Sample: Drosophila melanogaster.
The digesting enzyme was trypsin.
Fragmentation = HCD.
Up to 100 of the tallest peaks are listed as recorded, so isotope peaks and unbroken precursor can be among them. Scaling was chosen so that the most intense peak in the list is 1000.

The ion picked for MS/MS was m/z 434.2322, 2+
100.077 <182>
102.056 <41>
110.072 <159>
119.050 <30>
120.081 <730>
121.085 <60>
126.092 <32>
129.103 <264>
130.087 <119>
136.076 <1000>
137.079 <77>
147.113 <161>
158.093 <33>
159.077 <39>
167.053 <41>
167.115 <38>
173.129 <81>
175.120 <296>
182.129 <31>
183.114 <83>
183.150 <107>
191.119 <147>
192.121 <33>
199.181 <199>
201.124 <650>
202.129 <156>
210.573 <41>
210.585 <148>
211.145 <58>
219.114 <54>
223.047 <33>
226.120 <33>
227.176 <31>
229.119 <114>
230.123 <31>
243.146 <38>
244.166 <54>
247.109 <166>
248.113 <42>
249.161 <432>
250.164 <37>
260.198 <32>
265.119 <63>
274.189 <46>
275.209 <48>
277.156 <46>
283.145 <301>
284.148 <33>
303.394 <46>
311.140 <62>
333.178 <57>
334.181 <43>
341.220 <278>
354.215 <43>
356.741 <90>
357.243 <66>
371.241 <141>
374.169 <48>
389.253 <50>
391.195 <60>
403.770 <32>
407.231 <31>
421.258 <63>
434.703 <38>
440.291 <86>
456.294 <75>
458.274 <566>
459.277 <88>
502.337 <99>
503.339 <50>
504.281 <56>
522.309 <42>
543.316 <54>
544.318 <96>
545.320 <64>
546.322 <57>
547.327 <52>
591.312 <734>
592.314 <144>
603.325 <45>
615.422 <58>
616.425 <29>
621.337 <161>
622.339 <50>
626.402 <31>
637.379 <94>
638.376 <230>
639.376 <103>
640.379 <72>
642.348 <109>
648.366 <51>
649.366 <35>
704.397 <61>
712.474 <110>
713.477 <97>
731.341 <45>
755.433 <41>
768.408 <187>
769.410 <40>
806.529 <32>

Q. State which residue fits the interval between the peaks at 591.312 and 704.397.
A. That is a gap of 113.085, so it matches leucine or isoleucine (L/I) (residue mass 113.084).

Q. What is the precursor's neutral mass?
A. First m/z − 1.00728, then × 2: 866.450 Da.

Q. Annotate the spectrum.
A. immonium Y = 136.076, immonium Y iso1 = 137.079, y1-NH3+ = 158.093, y1+ = 175.120, a2+ = 249.161, a2+ iso1 = 250.164, b2+ = 277.156, y3-NH3+ = 374.169, y3+ = 391.195, y4+ = 504.281, y5+ = 591.312, y5+ iso1 = 592.314, y6+ = 704.397

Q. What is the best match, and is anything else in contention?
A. YISITDR
Probability: 0.98
Other candidates: none close